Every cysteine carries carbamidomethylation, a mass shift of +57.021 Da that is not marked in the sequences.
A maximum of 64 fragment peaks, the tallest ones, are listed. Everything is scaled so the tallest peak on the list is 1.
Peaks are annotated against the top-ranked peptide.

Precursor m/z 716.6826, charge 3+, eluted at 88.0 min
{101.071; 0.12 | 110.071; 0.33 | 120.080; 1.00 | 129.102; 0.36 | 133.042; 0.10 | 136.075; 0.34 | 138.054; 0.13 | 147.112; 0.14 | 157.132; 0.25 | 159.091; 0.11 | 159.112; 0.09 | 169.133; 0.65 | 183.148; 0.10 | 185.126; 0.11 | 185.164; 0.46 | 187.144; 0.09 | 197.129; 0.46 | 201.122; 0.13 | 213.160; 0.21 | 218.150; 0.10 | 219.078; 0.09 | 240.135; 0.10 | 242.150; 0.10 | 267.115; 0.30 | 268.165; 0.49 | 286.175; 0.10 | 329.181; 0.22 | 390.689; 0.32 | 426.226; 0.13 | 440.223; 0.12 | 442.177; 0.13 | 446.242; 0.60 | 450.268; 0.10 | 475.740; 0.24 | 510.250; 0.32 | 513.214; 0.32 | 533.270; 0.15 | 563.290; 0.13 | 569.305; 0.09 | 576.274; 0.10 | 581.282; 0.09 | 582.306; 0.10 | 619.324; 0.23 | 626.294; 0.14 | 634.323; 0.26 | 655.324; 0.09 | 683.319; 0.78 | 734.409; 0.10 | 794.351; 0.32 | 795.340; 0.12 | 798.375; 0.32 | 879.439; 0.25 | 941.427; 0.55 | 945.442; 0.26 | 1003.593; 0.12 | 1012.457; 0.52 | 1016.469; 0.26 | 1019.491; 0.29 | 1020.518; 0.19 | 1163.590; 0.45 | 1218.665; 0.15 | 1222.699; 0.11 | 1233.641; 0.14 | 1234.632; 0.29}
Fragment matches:
y1	147.112
y2	218.150
y4	446.242
y5	533.270
y6	634.323
y7	794.351
y8	941.427
y9	1012.457
b3	442.177
b4	513.214
b5	626.294
b6	683.319
b8	879.439
y1-H2O	129.102
y2-NH3	201.122
b6-CH4SO	619.324
b10-H2O	1019.491
a2	267.115
a6	655.324
ALG internal	242.150
LGP internal	268.165
ASVA internal	329.181
imm. F	120.080
imm. C(cam)	133.042
Ranking: {"M[Oxidation]FFALGPVASVAFCTSPMAK": "99%"}
PTMs: oxidation on M1
Calculated monoisotopic mass: 2147.0254 Da
Bonds covered: 13 of 19
Protein: Lysosomal acid lipase/cholesteryl ester hydrolase (LIPA, P38571)
Taxon: Homo sapiens

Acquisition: The sample was sourced from Homo sapiens. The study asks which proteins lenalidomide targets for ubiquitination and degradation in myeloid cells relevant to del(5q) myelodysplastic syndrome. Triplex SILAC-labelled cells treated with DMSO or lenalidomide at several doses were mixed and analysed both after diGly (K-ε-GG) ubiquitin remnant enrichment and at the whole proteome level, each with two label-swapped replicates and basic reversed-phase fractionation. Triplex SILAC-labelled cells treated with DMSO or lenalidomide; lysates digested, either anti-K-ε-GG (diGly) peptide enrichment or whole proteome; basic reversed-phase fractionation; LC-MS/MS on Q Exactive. Recorded for this sample: extract: diGly (K-epsilon-GG) ubiquitin remnant enrichment; method: triplex SILAC (light/medium/heavy), basic reversed-phase fractionation, Q Exactive; silac mix: light lenalidomide 1 uM, medium lenalidomide 0.1 uM, heavy DMSO; fraction: 8. enzyme=trypsin. Fragmentation: HCD.